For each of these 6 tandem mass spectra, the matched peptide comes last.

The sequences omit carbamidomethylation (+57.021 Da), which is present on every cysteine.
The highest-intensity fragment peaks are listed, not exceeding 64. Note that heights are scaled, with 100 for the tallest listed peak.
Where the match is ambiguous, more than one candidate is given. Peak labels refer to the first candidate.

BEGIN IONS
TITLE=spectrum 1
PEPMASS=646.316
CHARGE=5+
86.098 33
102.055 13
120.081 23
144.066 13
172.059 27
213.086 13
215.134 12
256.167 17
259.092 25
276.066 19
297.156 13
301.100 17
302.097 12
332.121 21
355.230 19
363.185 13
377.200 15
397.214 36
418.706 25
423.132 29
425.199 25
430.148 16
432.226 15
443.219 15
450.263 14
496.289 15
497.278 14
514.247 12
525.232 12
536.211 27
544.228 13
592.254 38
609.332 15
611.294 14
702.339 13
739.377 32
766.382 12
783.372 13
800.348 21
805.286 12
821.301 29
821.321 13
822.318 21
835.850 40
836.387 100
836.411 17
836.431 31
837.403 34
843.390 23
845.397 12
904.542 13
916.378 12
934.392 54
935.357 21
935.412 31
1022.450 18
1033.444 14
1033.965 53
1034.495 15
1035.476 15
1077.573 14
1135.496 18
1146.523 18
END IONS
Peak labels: y3 +TEK 377.20, y5 +AY 611.29, y8 +PGA 836.41, y8++ 418.71, b2 +DC 276.07, b3 +F 423.13, b4 +I 536.21, b14++ 800.35, b15++ +A 835.85, b19++ 1033.97, y5-H2O++ 297.16, imm. L/I 86.10, imm. E 102.06, imm. F 120.08
Top hit: DCFIIYQGHHGDVGAPIADVILPGAAYTEK 0.90
Theoretical neutral mass: 3226.5757 Da | Stretches of unproven order: D1-C2, I5-G14, P16-D19, V20-L22, P23-A25, A26-Y27, T28-K30

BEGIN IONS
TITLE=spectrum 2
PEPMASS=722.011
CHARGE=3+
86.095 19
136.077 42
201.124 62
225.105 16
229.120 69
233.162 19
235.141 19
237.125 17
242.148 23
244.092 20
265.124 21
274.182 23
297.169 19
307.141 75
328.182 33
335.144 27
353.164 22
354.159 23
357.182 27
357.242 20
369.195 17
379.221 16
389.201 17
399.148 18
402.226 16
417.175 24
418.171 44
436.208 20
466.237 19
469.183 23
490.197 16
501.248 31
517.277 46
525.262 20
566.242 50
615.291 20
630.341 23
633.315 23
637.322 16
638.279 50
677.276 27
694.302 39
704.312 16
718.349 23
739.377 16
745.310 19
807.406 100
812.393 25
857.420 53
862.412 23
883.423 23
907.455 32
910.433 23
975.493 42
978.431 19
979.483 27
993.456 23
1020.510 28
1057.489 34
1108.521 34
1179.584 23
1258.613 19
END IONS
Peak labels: y2 +CK 307.14, y4 +MQ 566.24, y5 +Q 694.30, y8 +NVL 1020.51, b2 +VE 229.12, b3 +V 328.18, b8 857.42, b10 +AE 1057.49, y3-NH3 418.17, y5-NH3 677.28, a2 201.12, internal-LQMQ 501.25, imm. L/I 86.10
Top hit: VEVITGEEAESNVLQMQCK 0.90
Theoretical neutral mass: 2163.0188 Da | Stretches of unproven order: V1-E2, I4-E8, A9-E10, N12-L14, M16-Q17, C18-K19

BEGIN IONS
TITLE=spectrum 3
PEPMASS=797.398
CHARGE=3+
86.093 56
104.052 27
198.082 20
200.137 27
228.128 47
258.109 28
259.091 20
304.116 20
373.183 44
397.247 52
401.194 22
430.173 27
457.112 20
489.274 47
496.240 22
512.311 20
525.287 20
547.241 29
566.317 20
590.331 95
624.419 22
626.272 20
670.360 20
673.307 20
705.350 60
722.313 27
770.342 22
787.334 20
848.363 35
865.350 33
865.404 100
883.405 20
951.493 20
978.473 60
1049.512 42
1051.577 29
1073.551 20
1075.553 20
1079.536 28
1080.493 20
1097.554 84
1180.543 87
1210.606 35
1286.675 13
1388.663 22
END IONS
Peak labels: y4 489.27, y5 +T 590.33, y6 +D 705.35, y7 +C 865.40, y8 +L 978.47, y9 +A 1049.51, y10 +M 1180.54, b6 624.42, b10 1097.55, y3-NH3 373.18, y7-NH3 848.36, b9-NH3 951.49, b10-H2O 1079.54, a2 200.14, imm. M 104.05
Top hit: NLLGLLDNDEIMALCDTVTNR 0.90
Theoretical neutral mass: 2389.1617 Da | Stretches of unproven order: N1-L6, D7-E10, V18-R21

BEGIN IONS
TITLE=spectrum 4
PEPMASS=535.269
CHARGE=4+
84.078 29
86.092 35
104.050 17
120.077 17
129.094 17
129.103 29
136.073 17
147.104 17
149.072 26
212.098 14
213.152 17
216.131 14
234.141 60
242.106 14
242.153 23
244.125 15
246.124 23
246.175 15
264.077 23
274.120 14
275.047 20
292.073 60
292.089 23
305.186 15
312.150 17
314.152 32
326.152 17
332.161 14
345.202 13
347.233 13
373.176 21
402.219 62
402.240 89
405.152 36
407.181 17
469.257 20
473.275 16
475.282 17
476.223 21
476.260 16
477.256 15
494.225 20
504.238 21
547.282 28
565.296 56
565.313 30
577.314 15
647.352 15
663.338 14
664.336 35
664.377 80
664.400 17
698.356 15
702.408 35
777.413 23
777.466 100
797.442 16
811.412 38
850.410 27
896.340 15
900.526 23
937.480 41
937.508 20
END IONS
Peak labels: y2 +SK 234.14, y3 +L 347.23, y4 +Q 475.28, y6 +NI 702.41, y7++ +T 402.24, y8 +P 900.53, b2 +LQ 242.15, y1-H2O 129.10, y2-H2O 216.13, imm. Y 136.07
Top hit: LQTASDESYKDPTNIQLSK 0.90
Theoretical neutral mass: 2137.0539 Da | Stretches of unproven order: L1-Q2, T3-D11, N14-I15, S18-K19

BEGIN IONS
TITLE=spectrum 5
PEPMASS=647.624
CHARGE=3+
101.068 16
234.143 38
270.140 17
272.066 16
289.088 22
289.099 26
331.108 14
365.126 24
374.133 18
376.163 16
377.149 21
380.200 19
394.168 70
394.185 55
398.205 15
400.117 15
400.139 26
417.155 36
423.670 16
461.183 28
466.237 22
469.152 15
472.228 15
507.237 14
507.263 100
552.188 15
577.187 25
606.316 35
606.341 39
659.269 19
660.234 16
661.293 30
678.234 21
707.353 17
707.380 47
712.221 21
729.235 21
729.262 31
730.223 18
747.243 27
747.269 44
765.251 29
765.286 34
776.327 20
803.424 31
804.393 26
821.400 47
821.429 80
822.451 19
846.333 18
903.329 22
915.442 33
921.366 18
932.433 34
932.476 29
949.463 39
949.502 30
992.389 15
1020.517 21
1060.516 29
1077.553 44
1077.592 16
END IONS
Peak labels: y2 +SK 234.14, y4 +IC 507.26, y6 +TV 707.38, y7 +N 821.43, y8 +Q 949.46, y9 +A 1020.52, y10 +G 1077.55, b2 +QC 289.10, b3 +Q 417.16, b4 +C 577.19, b5 +T 678.23, b6 +S 765.25, b8 +VG 921.37, b9 +A 992.39, y3-H2O 376.16, y3-NH3 377.15, y7-NH3 804.39, y8-NH3 932.43, y8-H2O++ 466.24, y10-NH3 1060.52, b2-NH3 272.07, b5-H2O 660.23, b6-H2O 747.24, b7-H2O 846.33, b8-H2O 903.33
Top hit: QCQCTSVGAQNTVICSK 0.98
Theoretical neutral mass: 1939.8550 Da | Stretches of unproven order: Q1-C2, T12-V13, I14-C15, S16-K17

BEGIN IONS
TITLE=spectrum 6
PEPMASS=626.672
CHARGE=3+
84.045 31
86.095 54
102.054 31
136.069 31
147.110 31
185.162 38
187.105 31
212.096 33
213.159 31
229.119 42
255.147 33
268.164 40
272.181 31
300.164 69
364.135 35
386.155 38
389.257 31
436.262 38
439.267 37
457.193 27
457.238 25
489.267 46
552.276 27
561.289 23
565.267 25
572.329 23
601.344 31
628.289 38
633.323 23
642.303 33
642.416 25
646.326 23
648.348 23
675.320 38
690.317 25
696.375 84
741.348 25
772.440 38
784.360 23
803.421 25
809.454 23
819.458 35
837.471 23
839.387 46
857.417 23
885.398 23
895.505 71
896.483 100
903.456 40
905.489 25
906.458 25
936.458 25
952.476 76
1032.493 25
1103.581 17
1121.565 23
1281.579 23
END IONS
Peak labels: y1 +K 147.11, y4 +FAA 436.26, y5++ +Y 300.16, y6 +P 696.38, y7 +L 809.45, y8 +S 896.48, b2 +VL 213.16, y10-H2O 1103.58, a2 185.16, imm. Q-NH3 84.05, imm. L/I 86.10
Top hit: VLVVSVCPQSLPYFAAK 0.90
Theoretical neutral mass: 1877.0121 Da | Stretches of unproven order: V1-L2, V3-Q9, F14-A16

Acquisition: Species: Homo sapiens. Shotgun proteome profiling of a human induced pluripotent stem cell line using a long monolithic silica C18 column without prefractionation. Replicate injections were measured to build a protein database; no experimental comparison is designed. Protease: trypsin. The spectra were recorded on TripleTOF 5600.